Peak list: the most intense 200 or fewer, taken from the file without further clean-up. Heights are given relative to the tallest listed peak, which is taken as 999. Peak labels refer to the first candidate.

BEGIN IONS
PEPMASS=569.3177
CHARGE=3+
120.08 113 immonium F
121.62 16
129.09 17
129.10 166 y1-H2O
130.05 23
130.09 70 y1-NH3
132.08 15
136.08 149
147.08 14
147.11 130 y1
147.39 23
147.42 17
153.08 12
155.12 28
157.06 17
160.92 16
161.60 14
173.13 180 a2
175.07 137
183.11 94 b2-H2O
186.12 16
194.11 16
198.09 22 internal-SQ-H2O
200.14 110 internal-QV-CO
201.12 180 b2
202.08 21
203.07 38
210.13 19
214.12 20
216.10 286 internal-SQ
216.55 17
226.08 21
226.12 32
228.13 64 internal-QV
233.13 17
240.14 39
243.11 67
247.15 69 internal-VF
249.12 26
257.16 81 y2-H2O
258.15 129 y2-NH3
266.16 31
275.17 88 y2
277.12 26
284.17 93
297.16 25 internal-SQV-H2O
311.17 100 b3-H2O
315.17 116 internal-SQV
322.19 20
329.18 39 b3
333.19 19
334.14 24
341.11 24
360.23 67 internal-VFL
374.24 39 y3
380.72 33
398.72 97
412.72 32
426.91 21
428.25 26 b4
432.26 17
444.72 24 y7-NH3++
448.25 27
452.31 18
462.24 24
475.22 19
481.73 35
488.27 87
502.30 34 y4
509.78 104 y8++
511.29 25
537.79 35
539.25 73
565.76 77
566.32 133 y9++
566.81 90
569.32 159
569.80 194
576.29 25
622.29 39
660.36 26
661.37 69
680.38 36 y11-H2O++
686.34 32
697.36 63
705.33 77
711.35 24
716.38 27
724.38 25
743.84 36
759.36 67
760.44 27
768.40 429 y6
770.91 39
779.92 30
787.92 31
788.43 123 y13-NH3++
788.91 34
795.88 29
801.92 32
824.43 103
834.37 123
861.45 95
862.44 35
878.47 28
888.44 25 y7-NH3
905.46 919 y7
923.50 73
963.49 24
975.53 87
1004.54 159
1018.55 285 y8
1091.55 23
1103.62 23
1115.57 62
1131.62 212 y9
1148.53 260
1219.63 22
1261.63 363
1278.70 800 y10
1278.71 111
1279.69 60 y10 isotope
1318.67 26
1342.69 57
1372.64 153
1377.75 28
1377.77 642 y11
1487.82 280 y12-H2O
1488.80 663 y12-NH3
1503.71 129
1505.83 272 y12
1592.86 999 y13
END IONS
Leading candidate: LSQVFLIHHEQVQK (confidence 99%)
Precursor mass error: +0.1 ppm; Explained intensity: 63%; Cleavages seen: 12 of 13; Taxon: Trichoplusia ni; Precursor neutral mass: 1704.931 Da; Order taken from the database: H9-E10

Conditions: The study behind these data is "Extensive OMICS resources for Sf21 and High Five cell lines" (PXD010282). Species in the dataset: Spodoptera frugiperda and Trichoplusia ni. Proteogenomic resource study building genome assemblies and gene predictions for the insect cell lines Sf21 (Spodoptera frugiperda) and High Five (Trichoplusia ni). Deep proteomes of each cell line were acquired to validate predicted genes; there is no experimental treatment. The protease used was trypsin. Fragment m/z values are singly charged equivalents where a charge could be assigned, and as recorded otherwise.